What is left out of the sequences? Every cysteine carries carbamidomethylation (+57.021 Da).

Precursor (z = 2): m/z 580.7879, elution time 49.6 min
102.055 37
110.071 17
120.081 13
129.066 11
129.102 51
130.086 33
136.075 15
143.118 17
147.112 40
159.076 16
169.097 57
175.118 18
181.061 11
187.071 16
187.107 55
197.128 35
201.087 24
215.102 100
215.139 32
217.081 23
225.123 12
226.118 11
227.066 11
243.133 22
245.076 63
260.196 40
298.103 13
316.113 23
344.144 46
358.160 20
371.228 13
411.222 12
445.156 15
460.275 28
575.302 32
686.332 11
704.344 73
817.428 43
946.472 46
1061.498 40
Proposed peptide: VDEIEDAELK
P(correct): 99%
From protein: Bm9393, isoform a (Bm9393, A0A0J9XRG8)
Neutral mass: 1159.561 Da
Annotation: 102.055 is imm E | 129.102 is y_1-H2O | 130.086 is y_1-NH3 | 147.112 is y_1 | 159.076 is internal-DA-CO | 187.071 is internal-DA | 187.107 is a_2 | 201.087 is internal-AE | 215.102 is b_2 | 215.139 is internal-EI-CO | 217.081 is internal-DE-CO | 225.123 is internal-EI-H2O | 227.066 is internal-DE-H2O | 243.133 is internal-EI | 245.076 is internal-DE | 260.196 is y_2 | 298.103 is internal-EDA-H2O | 316.113 is internal-EDA | 344.144 is b_3 | 358.160 is internal-DEI | 371.228 is y_3-H2O | 445.156 is internal-EDAE | 460.275 is y_4 | 575.302 is y_5 | 686.332 is y_6-H2O | 704.344 is y_6 | 817.428 is y_7 | 946.472 is y_8 | 1061.498 is y_9

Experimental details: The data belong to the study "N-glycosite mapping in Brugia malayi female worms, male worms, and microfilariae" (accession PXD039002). Organism of origin: Brugia malayi. Peptides were generated by digestion with trypsin. For these measurements the instrument was Q Exactive and fragmentation was done by HCD.